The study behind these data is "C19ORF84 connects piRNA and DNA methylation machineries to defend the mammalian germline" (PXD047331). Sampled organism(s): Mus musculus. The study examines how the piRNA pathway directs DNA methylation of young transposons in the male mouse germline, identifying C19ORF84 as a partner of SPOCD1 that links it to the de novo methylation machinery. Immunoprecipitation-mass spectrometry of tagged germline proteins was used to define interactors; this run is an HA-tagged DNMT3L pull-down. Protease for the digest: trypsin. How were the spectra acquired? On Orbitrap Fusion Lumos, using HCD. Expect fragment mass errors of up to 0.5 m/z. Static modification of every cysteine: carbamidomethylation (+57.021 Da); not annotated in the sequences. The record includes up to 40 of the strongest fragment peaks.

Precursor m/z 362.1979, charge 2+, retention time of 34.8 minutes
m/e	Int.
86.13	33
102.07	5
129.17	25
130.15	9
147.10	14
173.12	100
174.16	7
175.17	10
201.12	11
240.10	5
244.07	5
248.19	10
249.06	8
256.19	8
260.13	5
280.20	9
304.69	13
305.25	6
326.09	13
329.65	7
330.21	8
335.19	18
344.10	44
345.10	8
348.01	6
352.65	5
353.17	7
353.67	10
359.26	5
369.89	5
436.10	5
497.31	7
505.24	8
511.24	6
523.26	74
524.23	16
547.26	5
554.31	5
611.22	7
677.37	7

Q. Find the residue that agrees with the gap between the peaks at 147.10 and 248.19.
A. Difference 101.09, in line with threonine (T) (residue mass 101.05).

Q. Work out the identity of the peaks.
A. 147.10: y1, 248.19: y2, 335.19: y3, 523.26: y5, 201.12: b2, 129.17: y1-H2O, 505.24: y5-H2O, 173.12: a2, 260.13: a3, 353.17: precursor-H2O++, 86.13: L/I immonium, 524.23: y5 isotope

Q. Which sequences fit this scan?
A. SISTSTK (prob. 0.99)

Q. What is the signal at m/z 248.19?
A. The ion y2 gives the peak at m/z 248.19; it corresponds to the last 2 residues (TK), charge 1+.